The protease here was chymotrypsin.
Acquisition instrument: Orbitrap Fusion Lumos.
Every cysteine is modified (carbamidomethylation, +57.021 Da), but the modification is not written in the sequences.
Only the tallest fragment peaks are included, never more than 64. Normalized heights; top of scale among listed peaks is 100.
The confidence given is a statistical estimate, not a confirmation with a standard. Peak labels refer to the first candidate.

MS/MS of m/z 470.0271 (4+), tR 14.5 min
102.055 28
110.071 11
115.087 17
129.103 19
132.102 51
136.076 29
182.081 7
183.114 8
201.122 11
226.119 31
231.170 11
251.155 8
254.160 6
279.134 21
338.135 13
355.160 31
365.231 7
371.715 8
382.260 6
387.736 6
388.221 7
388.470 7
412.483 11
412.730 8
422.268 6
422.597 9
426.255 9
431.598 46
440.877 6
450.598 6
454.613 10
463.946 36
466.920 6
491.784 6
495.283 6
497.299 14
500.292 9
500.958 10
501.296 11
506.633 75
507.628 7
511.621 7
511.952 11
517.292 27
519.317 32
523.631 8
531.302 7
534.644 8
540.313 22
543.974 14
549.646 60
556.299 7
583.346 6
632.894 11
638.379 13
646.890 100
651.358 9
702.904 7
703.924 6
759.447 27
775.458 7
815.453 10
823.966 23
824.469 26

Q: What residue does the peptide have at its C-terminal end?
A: Leucine or isoleucine, L/I.

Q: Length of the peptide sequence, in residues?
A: 16 amino acid residues.

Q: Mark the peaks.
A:
m/z 132.102: y1 +L
m/z 231.170: y2 +V
m/z 254.160: b2 +RP
m/z 382.260: b3 +K
m/z 519.317: b4 +H
m/z 365.231: b6²⁺ +PI
m/z 646.890: b11²⁺
m/z 431.598: b11³⁺
m/z 463.946: b12³⁺ +P
m/z 759.447: b13²⁺ +Q
m/z 506.633: b13³⁺
m/z 823.966: b14²⁺ +E
m/z 549.646: b14³⁺
m/z 251.155: b4-H2O²⁺
m/z 638.379: b11-NH3²⁺
m/z 815.453: b14-NH3²⁺
m/z 226.119: internal PQ
m/z 355.160: internal PQE
m/z 102.055: imm. E
m/z 110.071: imm. H
m/z 824.469: b14²⁺ M+1

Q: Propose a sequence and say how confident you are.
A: RPKHPIKHQGLPQEVL 99%

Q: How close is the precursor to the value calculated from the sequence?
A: Calculation gives m/z 470.0272, hence an error of -0.1 ppm.

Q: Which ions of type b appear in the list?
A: b2, b3, b4, b6, b11, b12, b13 and b14.

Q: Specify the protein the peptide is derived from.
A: Alpha-S1-casein (CSN1S1, P02662, Bos taurus), residues 16 to 31.

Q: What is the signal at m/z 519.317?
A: The ion b4 accounts for m/z 519.317: the first 4 residues (RPKH), charge 1+.